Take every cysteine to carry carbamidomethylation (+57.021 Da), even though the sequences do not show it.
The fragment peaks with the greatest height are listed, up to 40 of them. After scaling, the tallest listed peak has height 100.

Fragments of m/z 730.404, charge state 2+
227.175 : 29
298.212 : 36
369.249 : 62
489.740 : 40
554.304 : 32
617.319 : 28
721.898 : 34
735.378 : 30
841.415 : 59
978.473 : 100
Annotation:
| m/z | ion |
|---|---|
| 227.175 | b(2) |
| 298.212 | b(3) |
| 369.249 | b(4) |
| 489.740 | y(9)++ |
| 554.304 | y(5) |
| 617.319 | y(12)++ |
| 841.415 | y(8) |
| 978.473 | y(9) |
Peptide candidates:
1. LLAALHSEAPQGPR, 90%
Mods: none; Molecular formula: C64H106N20O19; Calculated monoisotopic mass: 1458.7943 Da; Explained intensity: 86%; Bonds covered: 6 of 13; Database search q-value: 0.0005; Residues the ladder does not order: S7-A9, P10-R14

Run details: The proteins were cleaved with trypsin. The instrument used was Orbitrap Astral.